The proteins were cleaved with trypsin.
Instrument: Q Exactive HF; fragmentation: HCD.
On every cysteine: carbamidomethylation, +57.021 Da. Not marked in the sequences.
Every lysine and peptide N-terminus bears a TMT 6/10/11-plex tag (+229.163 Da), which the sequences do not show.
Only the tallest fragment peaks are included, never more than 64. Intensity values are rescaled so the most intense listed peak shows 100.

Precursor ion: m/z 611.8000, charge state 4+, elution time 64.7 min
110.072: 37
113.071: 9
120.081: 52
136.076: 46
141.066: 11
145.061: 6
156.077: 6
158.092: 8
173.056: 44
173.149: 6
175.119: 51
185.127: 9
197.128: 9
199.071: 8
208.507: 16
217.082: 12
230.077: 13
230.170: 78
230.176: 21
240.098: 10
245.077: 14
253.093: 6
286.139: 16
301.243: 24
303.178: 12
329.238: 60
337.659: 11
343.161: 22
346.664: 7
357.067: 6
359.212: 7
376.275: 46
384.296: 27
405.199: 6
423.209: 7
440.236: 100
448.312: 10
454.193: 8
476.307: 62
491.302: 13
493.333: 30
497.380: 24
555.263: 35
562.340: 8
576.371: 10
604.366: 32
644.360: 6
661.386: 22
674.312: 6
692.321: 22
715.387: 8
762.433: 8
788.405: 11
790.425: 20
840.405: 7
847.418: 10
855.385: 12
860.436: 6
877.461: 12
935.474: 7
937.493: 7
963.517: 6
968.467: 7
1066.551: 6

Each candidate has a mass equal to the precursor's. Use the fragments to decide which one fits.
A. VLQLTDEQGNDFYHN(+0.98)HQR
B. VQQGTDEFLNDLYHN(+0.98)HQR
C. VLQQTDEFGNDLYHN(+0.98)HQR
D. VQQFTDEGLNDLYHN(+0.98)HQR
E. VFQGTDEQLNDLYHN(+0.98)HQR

E, i.e. VFQGTDEQLNDLYHN(+0.98)HQR.

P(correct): 0.99
Annotation:
y1+: 175.119
y2+: 303.178
y3+: 440.236
y4+: 555.263
y5+: 692.321
y5++: 346.664
y6+: 855.385
y7+: 968.467
b1+: 329.238
b2+: 476.307
b3+: 604.366
b4+: 661.386
b5+: 762.433
b6+: 877.461
y1-NH3+: 158.092
y3-NH3+: 423.209
b4-NH3+: 644.360
b6-NH3+: 860.436
a1+: 301.243
a2+: 448.312
a3+: 576.371
TD-H2O internal: 199.071
TD internal: 217.082
ND internal: 230.077
DE internal: 245.077
HN(+0.98) internal: 253.093
LND internal: 343.161
imm. H: 110.072
imm. F: 120.081
imm. Y: 136.076
whole tag: 230.170